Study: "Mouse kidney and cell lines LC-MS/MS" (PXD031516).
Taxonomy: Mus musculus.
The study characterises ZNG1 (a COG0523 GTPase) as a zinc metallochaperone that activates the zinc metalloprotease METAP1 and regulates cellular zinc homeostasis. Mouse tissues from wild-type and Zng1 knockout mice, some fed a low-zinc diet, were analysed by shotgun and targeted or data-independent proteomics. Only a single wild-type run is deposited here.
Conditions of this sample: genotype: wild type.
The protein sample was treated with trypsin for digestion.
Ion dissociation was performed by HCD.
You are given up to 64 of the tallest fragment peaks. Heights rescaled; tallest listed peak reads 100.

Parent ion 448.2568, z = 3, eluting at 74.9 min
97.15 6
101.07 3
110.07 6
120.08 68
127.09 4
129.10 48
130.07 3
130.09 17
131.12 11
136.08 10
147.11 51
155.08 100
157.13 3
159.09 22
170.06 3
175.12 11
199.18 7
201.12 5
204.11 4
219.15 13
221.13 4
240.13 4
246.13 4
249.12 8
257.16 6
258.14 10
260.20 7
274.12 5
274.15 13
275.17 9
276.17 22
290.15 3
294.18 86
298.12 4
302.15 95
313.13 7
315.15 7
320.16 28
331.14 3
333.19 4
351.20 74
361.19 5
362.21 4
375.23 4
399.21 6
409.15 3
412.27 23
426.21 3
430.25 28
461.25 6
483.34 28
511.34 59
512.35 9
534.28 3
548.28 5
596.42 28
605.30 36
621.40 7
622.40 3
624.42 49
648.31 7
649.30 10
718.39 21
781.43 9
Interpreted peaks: {"y1": 175.12, "y2": 276.17, "y3": 375.23, "b3": 399.21, "imm(Q)": 101.07}
Best hit: RQNLLDDLVTR
Reliability: 35%
Close rivals: something else [65%]
Apparently also in the isolation window: RVVGVLLGSWQK/3 at m/z 447.94, with y1 147.11, y2 275.17, b4 412.27, y3 461.25, b5 511.34, y4 548.28, y5 605.30, b6 624.42, y6 718.39